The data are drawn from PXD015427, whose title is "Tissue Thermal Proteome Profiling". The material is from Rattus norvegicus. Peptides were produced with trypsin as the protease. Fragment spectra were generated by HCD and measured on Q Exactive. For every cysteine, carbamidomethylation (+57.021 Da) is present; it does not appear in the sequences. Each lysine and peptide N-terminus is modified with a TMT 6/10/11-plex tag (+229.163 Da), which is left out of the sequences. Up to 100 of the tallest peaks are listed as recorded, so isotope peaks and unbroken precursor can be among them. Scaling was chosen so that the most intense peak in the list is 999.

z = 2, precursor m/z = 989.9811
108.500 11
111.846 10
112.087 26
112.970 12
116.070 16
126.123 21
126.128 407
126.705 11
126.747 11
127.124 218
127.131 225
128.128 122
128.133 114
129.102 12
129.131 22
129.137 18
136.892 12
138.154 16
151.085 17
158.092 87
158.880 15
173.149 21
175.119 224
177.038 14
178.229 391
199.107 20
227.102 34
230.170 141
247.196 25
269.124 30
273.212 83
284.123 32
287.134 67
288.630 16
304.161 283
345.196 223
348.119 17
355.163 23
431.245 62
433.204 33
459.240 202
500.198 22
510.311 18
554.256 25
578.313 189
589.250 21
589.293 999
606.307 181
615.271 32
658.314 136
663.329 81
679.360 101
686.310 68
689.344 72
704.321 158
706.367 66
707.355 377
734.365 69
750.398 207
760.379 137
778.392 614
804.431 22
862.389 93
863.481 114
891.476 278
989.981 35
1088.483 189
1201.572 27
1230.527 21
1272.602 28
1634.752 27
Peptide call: DNFTAIPEGTN(+0.98)GVEER, probability 0.99
Mods: deamidation on N11; Theoretical neutral mass: 1977.9483 Da; Precursor mass error: -0.3 ppm; Bond coverage: 12 of 15; Protein's organism: Rattus norvegicus; Observed mass: 1977.948 Da
Annotation: 112.087 (imm R-NH3) | 126.123 (tag reporter) | 126.128 (tag reporter) | 127.124 (tag reporter) | 127.131 (tag reporter) | 128.128 (tag reporter) | 128.133 (tag reporter) | 129.131 (tag reporter) | 129.137 (tag reporter) | 158.092 (y1-NH3) | 175.119 (y1) | 199.107 (internal PE-CO) | 227.102 (internal PE) | 230.170 (tag ion) | 284.123 (internal PEG) | 287.134 (y2-NH3) | 304.161 (y2) | 345.196 (b1) | 431.245 (a2) | 433.204 (y3) | 459.240 (b2) | 500.198 (internal PEGTN(+0.98)) | 578.313 (a3) | 589.293 (y5) | 606.307 (b3) | 679.360 (a4) | 686.310 (y6-H2O) | 689.344 (b4-H2O) | 704.321 (y6) | 707.355 (b4) | 750.398 (a5) | 760.379 (b5-H2O) | 778.392 (b5) | 862.389 (y8) | 863.481 (a6) | 891.476 (b6) | 989.981 (p++) | 1088.483 (y10) | 1201.572 (y11) | 1272.602 (y12) | 1634.752 (y15)